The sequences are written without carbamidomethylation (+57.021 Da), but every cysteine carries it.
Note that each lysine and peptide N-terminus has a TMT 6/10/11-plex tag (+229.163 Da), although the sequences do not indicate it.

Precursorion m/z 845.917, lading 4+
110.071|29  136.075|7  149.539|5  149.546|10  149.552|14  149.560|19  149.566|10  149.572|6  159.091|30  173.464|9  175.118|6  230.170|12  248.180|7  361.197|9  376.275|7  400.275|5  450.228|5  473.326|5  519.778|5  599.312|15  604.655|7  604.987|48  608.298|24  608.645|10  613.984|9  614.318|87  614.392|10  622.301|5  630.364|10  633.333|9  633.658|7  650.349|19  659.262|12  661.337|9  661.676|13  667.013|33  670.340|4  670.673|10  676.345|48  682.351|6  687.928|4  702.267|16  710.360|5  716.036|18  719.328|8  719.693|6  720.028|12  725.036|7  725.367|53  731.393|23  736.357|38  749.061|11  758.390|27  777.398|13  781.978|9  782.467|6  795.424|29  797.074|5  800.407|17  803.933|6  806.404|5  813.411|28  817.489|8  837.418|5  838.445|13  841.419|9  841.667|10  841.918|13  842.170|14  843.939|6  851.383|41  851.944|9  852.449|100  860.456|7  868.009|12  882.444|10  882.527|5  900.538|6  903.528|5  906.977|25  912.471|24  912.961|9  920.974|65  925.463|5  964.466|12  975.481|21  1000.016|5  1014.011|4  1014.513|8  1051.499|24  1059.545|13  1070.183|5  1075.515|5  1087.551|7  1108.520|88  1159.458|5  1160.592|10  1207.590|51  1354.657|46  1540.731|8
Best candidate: GITETEDEKQNHWFVGSIDQGTTSSR
Reliability: 0.90
Could also be: none
Modified residues: only the fixed ones; Elemental formula: C139[13C]8H228N38[15N]2O51; Calculated monoisotopic mass: 3379.6686 Da; Intensity explained: 61%; Bond coverage: 18 of 25; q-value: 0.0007; From protein: glycerol kinase (CTHT_0042250, G0SAG9); Protein positions: 54-79; Protein's organism: Chaetomium thermophilum
Peak annotations: immonium H at 110.07, immonium W at 159.09, y1 at 175.12, tag ion at 230.17, b2 at 400.28, y4 at 450.23, a3 at 473.33, y6 at 608.30, b12 3+ at 614.32, b4 at 630.36, b13 3+ at 676.35, y7-NH3 at 719.33, b14 3+ at 725.37, b9 2+ at 731.39, y7 at 736.36, b15 3+ at 758.39, b16 3+ at 777.40, b10 2+ at 795.42, b17 3+ at 806.40, p-H2O 4+ at 841.42, p-NH3 4+ at 841.67, p-NH3 4+ 13C at 841.92, p-NH3 4+ 13C2 at 842.17, b11-NH3 2+ at 843.94, y8 at 851.38, b11 2+ at 852.45, b6 at 860.46, b19 3+ at 882.44, b12 2+ at 920.97, y9 at 964.47, b7 at 975.48, b13 2+ at 1014.01, b13 2+ 13C at 1014.51, y10 at 1051.50, b14 2+ at 1087.55, y11 at 1108.52, y12 at 1207.59, y13 at 1354.66, y14 at 1540.73

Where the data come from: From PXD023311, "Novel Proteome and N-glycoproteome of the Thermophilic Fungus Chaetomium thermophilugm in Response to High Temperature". Species of origin: Thermochaetoides thermophila. Conditions of this sample: strain: CGMCC 3.17990; material: mycelium; medium: CCM medium; time: 3 days growth; temperature: 30, 50 and 55 °C mixed in one TMT set; fraction: 11. The protease used was trypsin. MS instrument: Q Exactive Plus | fragmentation: HCD.